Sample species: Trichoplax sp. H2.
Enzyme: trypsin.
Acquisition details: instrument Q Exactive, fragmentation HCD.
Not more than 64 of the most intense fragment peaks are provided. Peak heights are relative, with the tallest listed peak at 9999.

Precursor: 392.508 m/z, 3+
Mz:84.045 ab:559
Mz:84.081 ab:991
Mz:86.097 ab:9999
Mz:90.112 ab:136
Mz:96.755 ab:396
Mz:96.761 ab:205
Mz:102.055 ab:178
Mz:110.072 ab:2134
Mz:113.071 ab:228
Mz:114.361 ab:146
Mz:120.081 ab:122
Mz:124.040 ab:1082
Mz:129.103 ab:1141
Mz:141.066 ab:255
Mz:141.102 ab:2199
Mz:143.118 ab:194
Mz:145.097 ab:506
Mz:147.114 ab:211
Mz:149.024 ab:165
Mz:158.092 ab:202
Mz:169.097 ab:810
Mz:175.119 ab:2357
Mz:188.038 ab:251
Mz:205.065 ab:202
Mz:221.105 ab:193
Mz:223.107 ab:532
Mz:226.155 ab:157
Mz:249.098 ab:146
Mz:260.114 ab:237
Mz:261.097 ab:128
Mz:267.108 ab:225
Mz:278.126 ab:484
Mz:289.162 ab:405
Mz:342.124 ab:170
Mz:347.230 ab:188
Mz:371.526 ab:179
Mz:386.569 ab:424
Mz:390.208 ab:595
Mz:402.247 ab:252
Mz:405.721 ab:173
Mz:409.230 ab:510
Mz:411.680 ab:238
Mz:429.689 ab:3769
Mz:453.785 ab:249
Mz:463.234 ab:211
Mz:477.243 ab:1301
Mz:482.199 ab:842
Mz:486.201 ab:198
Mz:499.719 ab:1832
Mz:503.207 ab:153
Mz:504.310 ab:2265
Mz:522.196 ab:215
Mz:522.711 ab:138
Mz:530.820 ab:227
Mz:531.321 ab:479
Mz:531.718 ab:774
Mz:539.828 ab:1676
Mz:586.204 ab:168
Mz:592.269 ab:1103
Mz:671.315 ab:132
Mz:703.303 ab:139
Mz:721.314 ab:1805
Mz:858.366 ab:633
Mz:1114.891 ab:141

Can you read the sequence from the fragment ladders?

The precursor ion (m/z 392.508, charge 3+) has a neutral mass of 1174.502 Da.

y ladder, read from the C-terminal end, beginning with water plus a proton (19.018):
y1 175.119: +156.101 = R
y2 289.162: +114.043 = N
y3 390.208: +101.046 = T
y4 477.243: +87.035 = S
y5 592.269: +115.026 = D
y6 721.314: +129.045 = E
y7 858.366: +137.052 = H
Mass difference, last y ion to MH+: 317.14 = an unread stretch

These steps get as far as [gap 317.14]HEDSTNR, leaving the gaps open.

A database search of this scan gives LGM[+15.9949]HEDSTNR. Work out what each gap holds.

317.14 = LGM[+15.9949] (calculated 317.141)
Calculated mass 1174.504 Da; observed 1174.502 Da.

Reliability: firm, 99%
Ions assigned: 86.097: immonium L/I | 429.689: y7++ | 175.119: y1 | 110.072: immonium H | 499.719: y9-CH4SO++ | 721.314: y6 | 477.243: y4 | 592.269: y5 | 531.718: y9++ | 858.366: y7 | 390.208: y3 | 84.045: immonium E-H2O | 289.162: y2 | 267.108: HE internal | 205.065: GM[+15.9949] internal | 158.092: y1-NH3 | 143.118: a2 | 102.055: immonium E | 342.124: GM[+15.9949]H internal | 503.207: y8++ | 249.098: HE-H2O internal | 703.303: y6-H2O | 522.711: y9-H2O++